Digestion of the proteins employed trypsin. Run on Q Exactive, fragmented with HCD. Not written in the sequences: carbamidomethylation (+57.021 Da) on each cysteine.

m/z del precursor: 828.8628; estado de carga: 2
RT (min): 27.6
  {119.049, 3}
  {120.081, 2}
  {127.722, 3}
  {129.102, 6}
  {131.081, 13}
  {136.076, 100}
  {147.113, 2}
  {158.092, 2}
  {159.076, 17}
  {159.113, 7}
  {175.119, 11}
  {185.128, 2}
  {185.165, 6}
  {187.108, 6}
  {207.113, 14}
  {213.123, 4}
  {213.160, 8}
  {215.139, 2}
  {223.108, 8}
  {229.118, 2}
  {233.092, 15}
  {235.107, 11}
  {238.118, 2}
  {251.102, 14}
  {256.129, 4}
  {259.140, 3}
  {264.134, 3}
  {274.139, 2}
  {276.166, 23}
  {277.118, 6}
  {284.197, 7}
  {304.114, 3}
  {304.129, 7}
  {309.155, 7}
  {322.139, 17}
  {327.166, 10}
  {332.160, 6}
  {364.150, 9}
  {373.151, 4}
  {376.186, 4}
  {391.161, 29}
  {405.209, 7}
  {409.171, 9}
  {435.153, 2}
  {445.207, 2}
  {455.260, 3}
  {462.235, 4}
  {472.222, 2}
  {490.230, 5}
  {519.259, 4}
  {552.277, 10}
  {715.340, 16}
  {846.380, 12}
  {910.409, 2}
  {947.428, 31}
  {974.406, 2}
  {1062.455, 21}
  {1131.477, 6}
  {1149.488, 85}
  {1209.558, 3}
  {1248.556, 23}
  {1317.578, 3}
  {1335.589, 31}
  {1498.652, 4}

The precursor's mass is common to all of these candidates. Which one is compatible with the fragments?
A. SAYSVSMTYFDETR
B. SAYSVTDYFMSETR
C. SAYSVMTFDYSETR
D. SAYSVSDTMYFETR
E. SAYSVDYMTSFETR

D, sequence SAYSVSDTMYFETR. Matches among the b and y ions: 11 for A, 10 for B, 10 for C, 15 for D and 11 for E.

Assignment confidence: 99%
Peak labels: 120.081 F immonium, 131.081 a2, 136.076 Y immonium, 158.092 y1-NH3, 159.076 b2, 159.113 int SV-CO, 175.119 y1, 187.108 int SV, 207.113 int AY-CO, 223.108 int YS-CO, 233.092 int YS-H2O, 235.107 int AY, 251.102 int YS, 256.129 int SVS-H2O, 259.140 y2-NH3, 274.139 int SVS, 276.166 y2, 277.118 int FE, 304.114 int SDT, 304.129 b3-H2O, 322.139 b3, 391.161 b4-H2O, 405.209 y3, 409.171 b4, 435.153 int SDTM, 490.230 b5-H2O, 552.277 y4, 715.340 y5, 846.380 y6, 947.428 y7, 1062.455 y8, 1131.477 y9-H2O, 1149.488 y9, 1248.556 y10, 1317.578 y11-H2O, 1335.589 y11, 1498.652 y12